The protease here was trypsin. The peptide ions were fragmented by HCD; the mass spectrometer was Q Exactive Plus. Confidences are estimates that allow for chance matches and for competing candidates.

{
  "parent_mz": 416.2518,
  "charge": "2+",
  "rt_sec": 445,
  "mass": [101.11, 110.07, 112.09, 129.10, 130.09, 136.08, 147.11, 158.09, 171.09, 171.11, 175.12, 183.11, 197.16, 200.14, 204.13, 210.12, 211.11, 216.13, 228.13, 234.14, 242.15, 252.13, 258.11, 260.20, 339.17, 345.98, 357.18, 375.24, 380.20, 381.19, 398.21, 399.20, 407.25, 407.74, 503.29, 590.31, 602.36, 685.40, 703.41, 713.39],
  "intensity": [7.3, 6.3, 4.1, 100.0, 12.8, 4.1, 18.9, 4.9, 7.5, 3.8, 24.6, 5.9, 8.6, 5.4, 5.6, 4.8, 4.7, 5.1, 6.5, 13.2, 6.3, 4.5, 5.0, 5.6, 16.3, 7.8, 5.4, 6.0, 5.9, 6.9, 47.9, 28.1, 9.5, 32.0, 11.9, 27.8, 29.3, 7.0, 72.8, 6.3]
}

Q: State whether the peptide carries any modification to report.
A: None to report.

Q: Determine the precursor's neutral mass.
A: The value is 830.489 Da, the product of (m/z − 1.00728) and 2.

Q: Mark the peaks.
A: 129.10 (y1-H2O) | 407.74 (precursor-NH3++) | 590.31 (y6) | 147.11 (y1) | 234.14 (y2) | 130.09 (y1-NH3) | 101.11 (a1) | 357.18 (int. GEAV) | 216.13 (y2-H2O) | 258.11 (int. GEA)

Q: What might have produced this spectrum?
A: KLGEAVSK
Chance of being right: 0.98

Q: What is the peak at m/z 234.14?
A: m/z 234.14 is due to y2, that is, the last 2 residues (SK), charge 1+.